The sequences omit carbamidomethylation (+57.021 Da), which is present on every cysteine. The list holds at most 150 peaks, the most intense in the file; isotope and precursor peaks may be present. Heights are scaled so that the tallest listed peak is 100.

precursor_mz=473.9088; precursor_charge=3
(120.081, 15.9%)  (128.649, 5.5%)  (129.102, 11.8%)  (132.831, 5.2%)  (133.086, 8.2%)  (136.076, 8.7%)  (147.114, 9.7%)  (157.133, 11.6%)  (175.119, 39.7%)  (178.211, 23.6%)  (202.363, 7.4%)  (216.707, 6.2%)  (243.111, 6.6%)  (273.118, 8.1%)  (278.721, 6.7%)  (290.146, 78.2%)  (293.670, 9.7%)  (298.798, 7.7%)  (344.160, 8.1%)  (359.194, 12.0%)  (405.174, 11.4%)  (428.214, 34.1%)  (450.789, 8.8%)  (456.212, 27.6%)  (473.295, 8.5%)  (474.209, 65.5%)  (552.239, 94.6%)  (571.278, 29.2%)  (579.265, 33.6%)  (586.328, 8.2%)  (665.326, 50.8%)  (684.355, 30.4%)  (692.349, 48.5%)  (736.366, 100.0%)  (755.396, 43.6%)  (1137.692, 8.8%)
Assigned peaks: 120.081 [imm. F] | 175.119 [y1] | 273.118 [y2-NH3] | 290.146 [y2] | 359.194 [b3] | 405.174 [y3] | 456.212 [b4-H2O] | 552.239 [y4] | 571.278 [b5] | 665.326 [y5] | 684.355 [b6] | 736.366 [y6] | 755.396 [b7]
Peptide: KTEDPIAIFDDR
Confidence: 0.99
Modified residues: none
Molecular formula: C62H98N16O22
Precursor error: +0.3 ppm
Backbone bonds with an ion: 8 of 11
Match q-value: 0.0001
Protein: Zinc finger protein 880-like (LOC113509002, A0A7E5X490)
Taxon: Trichoplusia ni
Observed mass: 1418.705 Da

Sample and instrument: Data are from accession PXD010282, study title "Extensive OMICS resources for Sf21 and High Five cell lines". Organisms in this study: Spodoptera frugiperda and Trichoplusia ni. Experimental condition: strain: High Five; material: cells; extract: tryptic peptides, high pH reversed-phase prefractionated; method: MaxQuant Andromeda peak list, HCD FTMS. Protein cleavage by trypsin. Multiply charged fragments may be listed at their singly charged m/z, since the data were charge-deconvoluted.